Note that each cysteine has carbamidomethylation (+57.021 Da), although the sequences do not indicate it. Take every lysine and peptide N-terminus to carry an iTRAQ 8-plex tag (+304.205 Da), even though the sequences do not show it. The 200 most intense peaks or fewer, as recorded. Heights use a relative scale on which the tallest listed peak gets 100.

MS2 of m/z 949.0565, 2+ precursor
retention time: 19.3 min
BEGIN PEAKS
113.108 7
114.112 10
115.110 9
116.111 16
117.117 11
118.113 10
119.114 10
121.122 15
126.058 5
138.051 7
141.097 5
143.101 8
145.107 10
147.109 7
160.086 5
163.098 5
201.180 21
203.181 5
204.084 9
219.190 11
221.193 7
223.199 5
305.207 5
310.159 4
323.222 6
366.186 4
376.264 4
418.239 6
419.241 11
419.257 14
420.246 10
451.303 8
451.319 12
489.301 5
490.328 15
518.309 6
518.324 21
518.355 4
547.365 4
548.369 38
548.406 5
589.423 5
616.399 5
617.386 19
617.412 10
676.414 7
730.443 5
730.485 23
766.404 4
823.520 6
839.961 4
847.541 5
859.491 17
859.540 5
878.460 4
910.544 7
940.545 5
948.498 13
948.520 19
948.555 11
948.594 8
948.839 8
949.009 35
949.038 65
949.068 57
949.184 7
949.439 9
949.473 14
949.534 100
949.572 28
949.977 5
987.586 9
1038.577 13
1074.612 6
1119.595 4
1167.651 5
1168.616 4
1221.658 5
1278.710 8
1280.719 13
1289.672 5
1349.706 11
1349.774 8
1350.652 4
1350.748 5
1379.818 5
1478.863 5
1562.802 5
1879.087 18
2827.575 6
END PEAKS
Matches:
1. NVVIEQSFGAPK (99%)
Mods: only the fixed ones
Matched intensity: 30%
Backbone bonds with an ion: 11 of 11
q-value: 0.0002
What each peak is: tag reporter at 113.11 | tag reporter at 114.11 | tag reporter at 115.11 | tag reporter at 116.11 | tag reporter at 117.12 | tag reporter at 118.11 | tag reporter at 119.11 | tag reporter at 121.12 | b1 at 419.26 | y1 at 451.32 | a2 at 490.33 | b2 at 518.32 | y2 at 548.37 | b3 at 617.39 | b4 at 730.49 | y6 at 910.54 | parent-NH3++ at 940.55 | b6 at 987.59 | y7 at 1038.58 | b7 at 1074.61 | y8 at 1167.65 | b8 at 1221.66 | b9 at 1278.71 | y9 at 1280.72 | y11 at 1478.86

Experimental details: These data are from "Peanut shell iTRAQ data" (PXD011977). Source organism: Arachis hypogaea. Sample conditions: run type: fraction series; material: shell; extract: high-pH reversed-phase peptide fraction; itraq channels: mixed treatment conditions. Proteolytic enzyme: trypsin. The mass spectrometer used for acquisition was TripleTOF 5600.